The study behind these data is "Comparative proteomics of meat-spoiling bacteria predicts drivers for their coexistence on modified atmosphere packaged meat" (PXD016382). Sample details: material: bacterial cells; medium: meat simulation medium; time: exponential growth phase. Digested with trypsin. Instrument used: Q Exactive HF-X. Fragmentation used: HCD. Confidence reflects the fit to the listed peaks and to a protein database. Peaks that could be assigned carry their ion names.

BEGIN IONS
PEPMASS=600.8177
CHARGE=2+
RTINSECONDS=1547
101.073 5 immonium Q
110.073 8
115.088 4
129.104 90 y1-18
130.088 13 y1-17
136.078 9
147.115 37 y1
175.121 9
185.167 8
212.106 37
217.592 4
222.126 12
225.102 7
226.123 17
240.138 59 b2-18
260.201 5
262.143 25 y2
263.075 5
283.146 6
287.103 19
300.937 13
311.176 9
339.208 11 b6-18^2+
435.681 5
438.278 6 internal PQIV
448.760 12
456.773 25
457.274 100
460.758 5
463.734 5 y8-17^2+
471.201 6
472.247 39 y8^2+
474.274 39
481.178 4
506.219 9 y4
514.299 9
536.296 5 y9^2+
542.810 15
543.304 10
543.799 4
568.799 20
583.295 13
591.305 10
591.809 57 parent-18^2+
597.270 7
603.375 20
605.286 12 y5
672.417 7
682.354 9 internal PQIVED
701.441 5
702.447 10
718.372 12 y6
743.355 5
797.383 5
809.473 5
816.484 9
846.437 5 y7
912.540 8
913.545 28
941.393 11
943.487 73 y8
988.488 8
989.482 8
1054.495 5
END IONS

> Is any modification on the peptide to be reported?
No modifications to list.

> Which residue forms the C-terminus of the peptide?
Lysine, written K.

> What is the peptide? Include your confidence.
EKPQIVEDDK
Probability: 0.99

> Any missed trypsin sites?
None present.

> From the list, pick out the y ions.
y1, y2, y4, y5, y6, y7, y8 and y9.

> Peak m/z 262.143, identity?
At m/z 262.143 the ion is y2, which denotes the last 2 residues (DK), charge 1+.